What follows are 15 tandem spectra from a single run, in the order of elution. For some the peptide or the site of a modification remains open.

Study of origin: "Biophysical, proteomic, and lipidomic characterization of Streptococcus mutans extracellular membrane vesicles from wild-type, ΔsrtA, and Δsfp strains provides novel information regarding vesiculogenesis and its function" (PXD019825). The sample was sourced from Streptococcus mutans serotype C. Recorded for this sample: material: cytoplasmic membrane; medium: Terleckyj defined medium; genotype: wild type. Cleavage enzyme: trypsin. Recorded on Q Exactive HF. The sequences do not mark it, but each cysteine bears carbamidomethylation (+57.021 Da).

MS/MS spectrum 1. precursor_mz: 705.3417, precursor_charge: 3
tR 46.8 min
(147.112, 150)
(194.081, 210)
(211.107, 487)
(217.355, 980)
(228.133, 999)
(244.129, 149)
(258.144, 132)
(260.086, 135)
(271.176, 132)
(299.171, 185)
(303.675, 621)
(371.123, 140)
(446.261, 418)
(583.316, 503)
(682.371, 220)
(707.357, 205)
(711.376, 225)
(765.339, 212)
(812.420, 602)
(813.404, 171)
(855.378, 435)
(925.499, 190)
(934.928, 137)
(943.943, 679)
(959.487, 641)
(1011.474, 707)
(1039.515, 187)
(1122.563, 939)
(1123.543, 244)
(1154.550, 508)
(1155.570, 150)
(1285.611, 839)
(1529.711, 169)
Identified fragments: 147.112 [y_1 +K], 446.261 [y_4 +GLE], 583.316 [y_5 +H], 711.376 [y_6 +Q], 812.420 [y_7 +T], 959.487 [y_8 +F], 1285.611 [y_10 +YY], 707.357 [y_11^2 +K], 943.943 [y_16^2], 228.133 [b_2 +VQ], 258.144 [y_2-H2O], 211.107 [b_2-NH3], 244.129 [int. DK], 260.086 [int. GSD]
Match: VQGSDVDKYYFTQHGLEK
P(correct): 99%
Monoisotopic mass: 2113.0116 Da
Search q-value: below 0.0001
Protein match: UDP-N-acetylmuramate--L-alanine ligase (murC, Q8DSP4)
Location: 38-55

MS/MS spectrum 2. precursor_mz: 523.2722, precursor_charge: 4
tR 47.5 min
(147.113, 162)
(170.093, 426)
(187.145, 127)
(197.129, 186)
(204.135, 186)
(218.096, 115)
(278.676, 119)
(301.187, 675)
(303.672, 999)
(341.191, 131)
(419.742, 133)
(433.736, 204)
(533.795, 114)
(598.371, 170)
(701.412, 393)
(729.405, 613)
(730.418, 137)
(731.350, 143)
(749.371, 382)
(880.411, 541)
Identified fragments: 147.113 [y_1 +K], 204.135 [y_2 +G], 341.191 [y_3 +H], 749.371 [y_7], 880.411 [y_8 +M], 218.096 [a_2]
Match: NMVERAPVVTIMGHVDHGK
P(correct): 90%
Monoisotopic mass: 2089.0561 Da
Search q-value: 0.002
Protein match: Translation initiation factor IF-2 (infB, Q8DVP9)
Location: 415-433

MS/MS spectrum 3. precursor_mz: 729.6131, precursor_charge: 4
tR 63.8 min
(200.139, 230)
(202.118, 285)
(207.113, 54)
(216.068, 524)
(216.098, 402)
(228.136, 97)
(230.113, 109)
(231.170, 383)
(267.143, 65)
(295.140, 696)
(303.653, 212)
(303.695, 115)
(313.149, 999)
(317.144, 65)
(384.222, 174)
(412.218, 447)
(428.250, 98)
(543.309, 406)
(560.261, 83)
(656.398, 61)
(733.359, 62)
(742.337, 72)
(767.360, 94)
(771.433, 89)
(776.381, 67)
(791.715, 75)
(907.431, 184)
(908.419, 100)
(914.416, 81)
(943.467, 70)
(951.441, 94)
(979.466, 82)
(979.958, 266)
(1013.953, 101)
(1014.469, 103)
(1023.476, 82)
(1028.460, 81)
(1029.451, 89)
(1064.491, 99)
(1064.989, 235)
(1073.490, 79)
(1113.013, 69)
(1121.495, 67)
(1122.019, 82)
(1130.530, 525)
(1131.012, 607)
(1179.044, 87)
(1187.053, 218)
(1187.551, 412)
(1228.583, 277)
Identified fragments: nothing assigned
Match: unknown

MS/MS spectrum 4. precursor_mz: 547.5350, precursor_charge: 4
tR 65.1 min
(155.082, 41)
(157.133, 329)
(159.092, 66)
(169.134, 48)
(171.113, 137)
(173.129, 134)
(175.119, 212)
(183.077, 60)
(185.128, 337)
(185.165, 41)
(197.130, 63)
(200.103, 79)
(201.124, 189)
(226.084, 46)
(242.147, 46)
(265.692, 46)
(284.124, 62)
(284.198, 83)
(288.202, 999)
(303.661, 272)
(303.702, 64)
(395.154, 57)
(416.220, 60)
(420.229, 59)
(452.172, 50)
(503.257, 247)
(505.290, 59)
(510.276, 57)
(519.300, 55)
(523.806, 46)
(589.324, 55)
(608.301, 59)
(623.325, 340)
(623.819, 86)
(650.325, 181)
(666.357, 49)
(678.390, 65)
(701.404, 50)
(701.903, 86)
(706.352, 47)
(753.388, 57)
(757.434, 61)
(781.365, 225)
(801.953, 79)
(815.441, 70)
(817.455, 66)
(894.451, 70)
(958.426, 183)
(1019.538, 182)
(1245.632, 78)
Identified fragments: 175.119 [y_1 +R], 288.202 [y_2 +L], 678.390 [y_5 +FKD], 815.441 [y_6 +H], 1019.538 [y_8 +GF], 510.276 [y_8^2], 1245.632 [y_10 +PE], 623.325 [y_10^2], 185.128 [b_2 +AL], 284.198 [b_3 +V], 157.133 [a_2], 171.113 [int. VA], 284.124 [int. PEG]
Match: ALVAGTSVENPEGFHFKDLR
P(correct): 90%
Monoisotopic mass: 2186.1120 Da
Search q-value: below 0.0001
Protein match: 2-isopropylmalate synthase (leuA, A0AAX1K392)
Location: 376-395

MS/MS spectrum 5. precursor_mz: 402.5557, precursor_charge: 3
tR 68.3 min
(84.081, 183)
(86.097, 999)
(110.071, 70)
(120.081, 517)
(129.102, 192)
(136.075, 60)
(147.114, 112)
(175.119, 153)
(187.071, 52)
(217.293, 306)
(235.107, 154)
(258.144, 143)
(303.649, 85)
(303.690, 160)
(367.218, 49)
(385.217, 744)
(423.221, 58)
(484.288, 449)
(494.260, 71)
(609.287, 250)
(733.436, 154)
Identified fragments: nothing assigned
Match: no confident match

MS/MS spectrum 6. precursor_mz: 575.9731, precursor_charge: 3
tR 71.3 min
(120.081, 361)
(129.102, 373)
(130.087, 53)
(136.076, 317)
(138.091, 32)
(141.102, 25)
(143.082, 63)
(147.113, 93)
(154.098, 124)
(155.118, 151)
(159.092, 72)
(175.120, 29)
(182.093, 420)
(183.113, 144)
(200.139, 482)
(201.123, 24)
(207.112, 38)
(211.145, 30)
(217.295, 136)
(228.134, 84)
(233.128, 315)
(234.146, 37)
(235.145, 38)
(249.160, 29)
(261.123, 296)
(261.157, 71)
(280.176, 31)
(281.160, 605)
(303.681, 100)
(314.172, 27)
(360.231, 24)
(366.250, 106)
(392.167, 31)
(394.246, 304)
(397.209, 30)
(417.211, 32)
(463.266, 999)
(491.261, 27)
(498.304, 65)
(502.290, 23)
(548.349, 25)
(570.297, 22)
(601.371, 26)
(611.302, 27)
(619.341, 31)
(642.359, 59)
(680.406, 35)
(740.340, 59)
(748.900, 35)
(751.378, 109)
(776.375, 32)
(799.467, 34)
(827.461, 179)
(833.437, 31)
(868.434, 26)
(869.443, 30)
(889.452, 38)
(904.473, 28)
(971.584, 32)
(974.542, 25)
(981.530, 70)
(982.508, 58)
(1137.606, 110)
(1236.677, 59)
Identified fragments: nothing assigned
Match: no confident match

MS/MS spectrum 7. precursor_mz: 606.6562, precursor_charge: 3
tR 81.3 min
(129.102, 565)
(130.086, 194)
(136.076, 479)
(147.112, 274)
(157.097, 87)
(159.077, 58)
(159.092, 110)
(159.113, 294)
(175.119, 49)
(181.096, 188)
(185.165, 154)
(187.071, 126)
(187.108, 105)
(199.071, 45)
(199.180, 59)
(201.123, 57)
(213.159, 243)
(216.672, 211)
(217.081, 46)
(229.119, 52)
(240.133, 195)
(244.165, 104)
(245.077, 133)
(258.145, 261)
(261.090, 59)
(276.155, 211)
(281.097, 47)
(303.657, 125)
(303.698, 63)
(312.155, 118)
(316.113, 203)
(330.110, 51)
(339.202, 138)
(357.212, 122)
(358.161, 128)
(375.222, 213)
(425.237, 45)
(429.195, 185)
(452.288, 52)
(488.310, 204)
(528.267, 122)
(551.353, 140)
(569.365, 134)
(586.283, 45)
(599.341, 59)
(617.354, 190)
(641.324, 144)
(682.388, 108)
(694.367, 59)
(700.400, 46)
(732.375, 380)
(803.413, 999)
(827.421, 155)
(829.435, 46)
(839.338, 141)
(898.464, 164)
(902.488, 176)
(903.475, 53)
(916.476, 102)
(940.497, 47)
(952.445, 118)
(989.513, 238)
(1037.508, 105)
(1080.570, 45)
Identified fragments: nothing assigned
Match: unidentified

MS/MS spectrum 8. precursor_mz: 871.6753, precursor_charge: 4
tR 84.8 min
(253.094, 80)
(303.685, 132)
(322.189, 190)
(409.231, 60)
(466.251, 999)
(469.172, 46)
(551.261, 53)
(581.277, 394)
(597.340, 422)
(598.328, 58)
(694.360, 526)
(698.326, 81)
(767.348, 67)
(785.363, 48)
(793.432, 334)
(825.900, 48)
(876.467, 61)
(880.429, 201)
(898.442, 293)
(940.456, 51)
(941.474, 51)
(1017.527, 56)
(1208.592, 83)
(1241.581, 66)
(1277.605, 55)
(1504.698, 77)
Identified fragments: 409.231 [y_3 +PHR], 466.251 [y_4 +G], 581.277 [y_5 +D], 694.360 [y_6 +L], 793.432 [y_7 +V], 940.456 [y_8 +M[Oxidation]], 1504.698 [y_13], 322.189 [b_3 +ALH], 551.261 [b_5 +DN], 698.326 [b_6 +F], 785.363 [b_7 +S], 898.442 [b_8 +I], 1208.592 [b_22^2], 876.467 [y_8-CH4SO], 767.348 [b_7-H2O], 880.429 [b_8-H2O], 253.094 [int. HD]
Match: ALHDNFSIKEGLMTTIHAYTGDQM[Oxidation]VLDGPHR
P(correct): 60%
Alternatives: ALHDNFSIKEGLM[Oxidation]TTIHAYTGDQMVLDGPHR (prob. 30%)
These differ only in where the modification sits.
Protein match: Glyceraldehyde-3-phosphate dehydrogenase (gapC, Q8DVV3)
Location: 164-194

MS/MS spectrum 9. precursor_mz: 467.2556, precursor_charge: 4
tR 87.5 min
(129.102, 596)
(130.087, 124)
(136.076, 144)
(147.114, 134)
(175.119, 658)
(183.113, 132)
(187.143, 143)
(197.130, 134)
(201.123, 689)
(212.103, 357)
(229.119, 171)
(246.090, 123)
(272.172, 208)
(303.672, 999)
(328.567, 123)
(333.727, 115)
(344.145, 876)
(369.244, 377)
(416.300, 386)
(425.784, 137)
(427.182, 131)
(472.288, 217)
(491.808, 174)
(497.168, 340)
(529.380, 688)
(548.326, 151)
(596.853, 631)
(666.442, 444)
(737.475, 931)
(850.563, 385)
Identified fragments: nothing assigned
Match: no peptide assigned

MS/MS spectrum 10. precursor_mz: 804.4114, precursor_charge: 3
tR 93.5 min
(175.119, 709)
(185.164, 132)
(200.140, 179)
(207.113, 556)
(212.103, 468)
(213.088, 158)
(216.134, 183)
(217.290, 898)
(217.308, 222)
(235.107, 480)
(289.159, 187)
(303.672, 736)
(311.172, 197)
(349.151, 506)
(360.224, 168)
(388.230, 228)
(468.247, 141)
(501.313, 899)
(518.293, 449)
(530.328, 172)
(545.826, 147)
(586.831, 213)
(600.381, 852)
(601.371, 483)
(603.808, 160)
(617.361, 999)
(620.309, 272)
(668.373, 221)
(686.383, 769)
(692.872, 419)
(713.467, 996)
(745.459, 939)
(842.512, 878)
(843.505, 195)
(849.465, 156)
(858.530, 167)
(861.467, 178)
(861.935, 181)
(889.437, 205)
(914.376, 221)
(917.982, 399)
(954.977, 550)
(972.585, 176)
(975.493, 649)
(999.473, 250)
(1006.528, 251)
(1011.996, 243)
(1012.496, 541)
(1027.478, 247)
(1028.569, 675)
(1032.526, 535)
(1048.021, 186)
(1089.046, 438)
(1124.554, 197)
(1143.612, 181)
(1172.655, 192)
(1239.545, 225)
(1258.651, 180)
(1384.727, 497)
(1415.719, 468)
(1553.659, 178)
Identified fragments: nothing assigned
Match: not identified

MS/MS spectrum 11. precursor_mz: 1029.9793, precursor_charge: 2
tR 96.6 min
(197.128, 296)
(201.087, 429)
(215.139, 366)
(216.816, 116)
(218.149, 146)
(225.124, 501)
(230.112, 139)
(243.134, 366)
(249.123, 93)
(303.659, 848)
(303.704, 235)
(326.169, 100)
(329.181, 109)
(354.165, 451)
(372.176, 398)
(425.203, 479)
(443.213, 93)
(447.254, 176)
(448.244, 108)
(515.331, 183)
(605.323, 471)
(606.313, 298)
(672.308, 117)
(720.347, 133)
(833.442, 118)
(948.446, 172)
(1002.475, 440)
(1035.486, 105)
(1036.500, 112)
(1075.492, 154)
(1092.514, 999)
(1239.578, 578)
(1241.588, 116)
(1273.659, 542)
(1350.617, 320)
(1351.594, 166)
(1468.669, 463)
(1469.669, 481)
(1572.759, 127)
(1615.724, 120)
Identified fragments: nothing assigned
Match: no confident match
Several fragments fit a peptide of similar m/z: ELEAFTQFGSDLDSATQAK/2 at m/z 1029.49, with 218.149 [y_2], 243.134 [b_2], 372.176 [b_3], 443.213 [b_4], 447.254 [y_4], 605.323 [y_6], 833.442 [y_8], 1092.514 [y_11], 1239.578 [y_12]

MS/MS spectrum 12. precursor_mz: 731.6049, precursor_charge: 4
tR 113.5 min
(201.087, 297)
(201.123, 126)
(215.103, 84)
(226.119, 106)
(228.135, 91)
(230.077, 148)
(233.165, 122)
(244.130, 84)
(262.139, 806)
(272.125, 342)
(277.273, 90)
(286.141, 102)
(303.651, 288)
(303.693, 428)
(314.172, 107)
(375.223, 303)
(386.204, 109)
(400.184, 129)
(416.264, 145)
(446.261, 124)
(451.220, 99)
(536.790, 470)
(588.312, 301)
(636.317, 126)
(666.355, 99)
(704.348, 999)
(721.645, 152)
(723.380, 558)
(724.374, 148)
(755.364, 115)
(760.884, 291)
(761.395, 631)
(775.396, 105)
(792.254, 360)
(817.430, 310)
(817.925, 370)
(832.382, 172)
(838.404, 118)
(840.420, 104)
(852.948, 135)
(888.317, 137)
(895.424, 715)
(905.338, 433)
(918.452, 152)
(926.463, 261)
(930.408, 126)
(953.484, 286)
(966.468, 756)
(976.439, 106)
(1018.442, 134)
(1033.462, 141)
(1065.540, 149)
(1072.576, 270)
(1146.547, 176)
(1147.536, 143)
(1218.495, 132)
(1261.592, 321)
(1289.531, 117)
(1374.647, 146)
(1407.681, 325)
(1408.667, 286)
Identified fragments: nothing assigned
Match: no reliable match

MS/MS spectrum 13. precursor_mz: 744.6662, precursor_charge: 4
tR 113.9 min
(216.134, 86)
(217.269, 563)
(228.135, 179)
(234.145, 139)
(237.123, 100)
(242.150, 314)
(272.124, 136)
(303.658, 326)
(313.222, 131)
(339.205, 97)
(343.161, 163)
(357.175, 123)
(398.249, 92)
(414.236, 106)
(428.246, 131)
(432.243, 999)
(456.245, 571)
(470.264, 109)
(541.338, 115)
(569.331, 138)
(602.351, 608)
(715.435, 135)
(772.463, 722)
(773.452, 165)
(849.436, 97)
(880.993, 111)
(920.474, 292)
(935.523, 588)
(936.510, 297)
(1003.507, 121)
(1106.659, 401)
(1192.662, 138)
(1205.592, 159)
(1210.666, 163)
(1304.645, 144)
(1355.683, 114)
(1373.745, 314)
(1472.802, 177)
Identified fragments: nothing assigned
Match: unassigned

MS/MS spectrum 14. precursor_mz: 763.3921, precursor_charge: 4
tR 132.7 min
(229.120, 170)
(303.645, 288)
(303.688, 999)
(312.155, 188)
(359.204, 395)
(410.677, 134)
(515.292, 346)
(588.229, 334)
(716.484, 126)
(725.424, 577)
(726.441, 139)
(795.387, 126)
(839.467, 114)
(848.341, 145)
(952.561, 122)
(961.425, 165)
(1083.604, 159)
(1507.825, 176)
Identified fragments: 359.204 [y_3 +PSR], 515.292 [y_5 +GV], 725.424 [y_7 +PL], 839.467 [y_8 +N], 952.561 [y_9 +L], 1083.604 [y_10 +M], 1507.825 [y_14], 229.120 [int. VE], 312.155 [int. PVD], 588.229 [int. PVEDM[Oxidation]]
Match: IVPVEDM[Oxidation]PYLPDGTPVDIMLNPLGVPSR
P(correct): 85%
Monoisotopic mass: 3049.5504 Da
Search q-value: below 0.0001
Protein match: DNA-directed RNA polymerase subunit beta (rpoB, Q8DS46)
Location: 934-961

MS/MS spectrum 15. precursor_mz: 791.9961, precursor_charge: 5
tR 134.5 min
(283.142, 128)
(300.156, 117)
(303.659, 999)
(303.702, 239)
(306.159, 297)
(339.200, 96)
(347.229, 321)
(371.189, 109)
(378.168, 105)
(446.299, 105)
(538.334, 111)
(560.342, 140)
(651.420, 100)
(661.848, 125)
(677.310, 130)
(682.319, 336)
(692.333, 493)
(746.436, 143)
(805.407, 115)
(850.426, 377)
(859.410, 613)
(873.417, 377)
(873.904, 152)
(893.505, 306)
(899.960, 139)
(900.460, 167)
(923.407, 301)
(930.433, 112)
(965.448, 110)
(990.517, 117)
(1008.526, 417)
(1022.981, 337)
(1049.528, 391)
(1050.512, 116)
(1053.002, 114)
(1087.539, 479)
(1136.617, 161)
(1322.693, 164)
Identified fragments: nothing assigned
Match: unassigned